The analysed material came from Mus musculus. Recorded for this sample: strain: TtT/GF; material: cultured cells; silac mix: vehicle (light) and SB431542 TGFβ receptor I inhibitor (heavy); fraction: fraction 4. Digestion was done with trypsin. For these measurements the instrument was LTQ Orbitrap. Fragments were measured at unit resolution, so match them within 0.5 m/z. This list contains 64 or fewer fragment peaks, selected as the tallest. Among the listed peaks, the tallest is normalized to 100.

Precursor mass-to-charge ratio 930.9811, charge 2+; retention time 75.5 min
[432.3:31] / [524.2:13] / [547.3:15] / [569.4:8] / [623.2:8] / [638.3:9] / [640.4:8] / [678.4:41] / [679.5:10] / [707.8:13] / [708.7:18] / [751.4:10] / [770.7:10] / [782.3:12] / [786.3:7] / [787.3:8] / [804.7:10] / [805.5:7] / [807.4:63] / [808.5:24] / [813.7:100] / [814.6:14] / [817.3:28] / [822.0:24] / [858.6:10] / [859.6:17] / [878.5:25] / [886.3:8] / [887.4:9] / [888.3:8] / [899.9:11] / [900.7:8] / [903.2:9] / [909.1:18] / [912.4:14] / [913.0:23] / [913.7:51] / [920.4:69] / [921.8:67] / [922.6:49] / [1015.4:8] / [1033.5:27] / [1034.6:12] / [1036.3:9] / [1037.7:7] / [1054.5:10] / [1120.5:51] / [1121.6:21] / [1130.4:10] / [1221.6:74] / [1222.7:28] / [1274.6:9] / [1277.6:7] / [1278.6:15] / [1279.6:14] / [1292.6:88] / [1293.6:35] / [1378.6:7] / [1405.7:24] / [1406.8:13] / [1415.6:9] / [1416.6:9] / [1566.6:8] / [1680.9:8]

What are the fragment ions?
1292.6 y11; 1221.6 y10; 920.4 y7; 921.8 precursor-H2O 2+; 807.4 y6; 1120.5 y9; 678.4 y5; 1293.6 y11 M+1; 432.3 y3; 1222.7 y10 M+1; 1033.5 y8; 808.5 y6 M+1; 1405.7 y12; 1121.6 y9 M+1; 547.3 y4; 1406.8 y12 M+1; 1034.6 y8 M+1; 1054.5 b10; 679.5 y5 M+1; 1274.6 y11-H2O; 1566.6 b14; 1680.9 b15; 569.4 b5; 640.4 b6; 1037.7 b10-NH3

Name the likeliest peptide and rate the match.
  VENLLATSLLEMDHNR(+6) (secure)

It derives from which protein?
Rho GTPase-activating protein 5 (Arhgap5, P97393), residues 568 to 583.